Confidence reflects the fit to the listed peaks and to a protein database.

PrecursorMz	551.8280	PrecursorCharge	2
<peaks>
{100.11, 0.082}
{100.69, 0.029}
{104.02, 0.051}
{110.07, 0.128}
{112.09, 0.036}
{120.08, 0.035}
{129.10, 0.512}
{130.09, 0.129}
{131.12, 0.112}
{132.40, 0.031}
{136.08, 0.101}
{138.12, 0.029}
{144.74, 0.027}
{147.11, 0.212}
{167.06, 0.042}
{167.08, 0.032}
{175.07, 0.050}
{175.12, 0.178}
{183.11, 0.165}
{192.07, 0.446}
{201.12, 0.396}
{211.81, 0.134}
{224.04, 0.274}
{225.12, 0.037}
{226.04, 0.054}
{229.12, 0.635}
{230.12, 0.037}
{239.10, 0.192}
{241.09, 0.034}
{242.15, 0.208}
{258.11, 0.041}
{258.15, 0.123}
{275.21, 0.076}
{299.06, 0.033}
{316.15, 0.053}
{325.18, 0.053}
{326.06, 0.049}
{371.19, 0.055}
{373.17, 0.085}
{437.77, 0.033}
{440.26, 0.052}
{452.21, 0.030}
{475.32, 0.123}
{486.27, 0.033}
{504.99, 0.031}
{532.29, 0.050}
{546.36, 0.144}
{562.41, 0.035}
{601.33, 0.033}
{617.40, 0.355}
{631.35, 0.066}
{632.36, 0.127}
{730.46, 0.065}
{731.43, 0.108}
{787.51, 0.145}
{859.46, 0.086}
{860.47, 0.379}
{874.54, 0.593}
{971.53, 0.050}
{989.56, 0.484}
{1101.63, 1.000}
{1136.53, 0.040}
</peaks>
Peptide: IDSGLAASLKK (prob. 0.99)
Modified residues: none
Mass error: +1.9 ppm
Bond coverage: 9 of 10
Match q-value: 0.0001
Protein: Transcription-repair-coupling factor (mfd, P37474)
Organism: Bacillus subtilis
Residues the ladder does not order: S8-L9
Peak labels: 129.10: y1-H2O, 130.09: y1-NH3, 147.11: y1, 201.12: a2, 229.12: b2, 242.15: int. GLA, 258.15: int. SGL, 275.21: y2, 316.15: b3, 373.17: b4, 437.77: y9++, 475.32: y4, 546.36: y5, 617.40: y6, 787.51: y8, 874.54: y9, 989.56: y10

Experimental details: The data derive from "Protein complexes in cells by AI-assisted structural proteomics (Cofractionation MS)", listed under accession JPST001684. The sample was taken from Bacillus subtilis subsp. subtilis str. 168. The sample: strain: 168. Protease: trypsin. Tandem mass spectra were obtained on Q Exactive.